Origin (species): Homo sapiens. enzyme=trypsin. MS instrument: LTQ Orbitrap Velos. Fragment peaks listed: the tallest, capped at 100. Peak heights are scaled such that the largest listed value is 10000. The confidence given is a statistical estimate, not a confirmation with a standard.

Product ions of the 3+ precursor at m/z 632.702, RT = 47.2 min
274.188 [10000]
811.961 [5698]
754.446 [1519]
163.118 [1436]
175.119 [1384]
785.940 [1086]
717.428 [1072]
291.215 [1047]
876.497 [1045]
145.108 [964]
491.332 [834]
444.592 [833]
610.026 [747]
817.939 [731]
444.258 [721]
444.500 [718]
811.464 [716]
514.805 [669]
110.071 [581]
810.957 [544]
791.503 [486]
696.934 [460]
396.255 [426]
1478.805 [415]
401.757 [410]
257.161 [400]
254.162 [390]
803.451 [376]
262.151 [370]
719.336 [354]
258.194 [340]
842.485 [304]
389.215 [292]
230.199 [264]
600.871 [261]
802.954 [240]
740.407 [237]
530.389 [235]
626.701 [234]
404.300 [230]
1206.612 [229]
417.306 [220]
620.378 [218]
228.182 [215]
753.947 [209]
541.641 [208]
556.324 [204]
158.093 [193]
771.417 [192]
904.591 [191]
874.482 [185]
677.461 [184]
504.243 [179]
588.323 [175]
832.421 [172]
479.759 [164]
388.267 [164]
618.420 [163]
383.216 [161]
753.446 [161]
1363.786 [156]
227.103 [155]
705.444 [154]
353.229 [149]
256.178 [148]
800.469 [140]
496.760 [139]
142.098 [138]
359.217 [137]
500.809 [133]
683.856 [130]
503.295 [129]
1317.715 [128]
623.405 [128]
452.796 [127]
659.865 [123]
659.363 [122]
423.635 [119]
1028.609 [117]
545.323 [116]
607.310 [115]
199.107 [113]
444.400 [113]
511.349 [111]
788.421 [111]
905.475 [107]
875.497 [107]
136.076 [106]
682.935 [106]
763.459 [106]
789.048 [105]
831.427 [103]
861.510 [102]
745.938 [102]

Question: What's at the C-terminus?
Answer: Arginine, i.e. R.

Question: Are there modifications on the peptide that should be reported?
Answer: Yes, the peptide is modified: an iTRAQ 4-plex tag on the N-terminus, an iTRAQ 4-plex tag on K1 and an iTRAQ 4-plex tag on K7.

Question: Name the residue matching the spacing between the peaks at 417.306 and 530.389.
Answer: The gap equals 113.083 and corresponds to leucine or isoleucine (L/I), which has a residue mass of 113.084.

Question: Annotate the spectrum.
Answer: y1 (175.119), y2 (274.188), y3 (389.215), y4 (504.243), y6 (905.475), y7^2+ (496.760), y10^2+ (683.856), y11^2+ (740.407), b1 (417.306), b2 (530.389), b3 (677.461), b4 (791.503), b4^2+ (396.255), b5 (904.591), b5^2+ (452.796), b8^2+ (696.934), b9^2+ (754.446), b10^2+ (811.961), y1-NH3 (158.093), y2-H2O (256.178), y2-NH3 (257.161), b7-H2O^2+ (623.405), b9-NH3^2+ (745.938), b10-H2O^2+ (802.954), b10-NH3^2+ (803.451), precursor-H2O^3+ (626.701), tag ion (145.108)

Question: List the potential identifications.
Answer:
1) [+144.1021]-K[+144.1021]LFNLSK[+144.1021]EDDVR (high)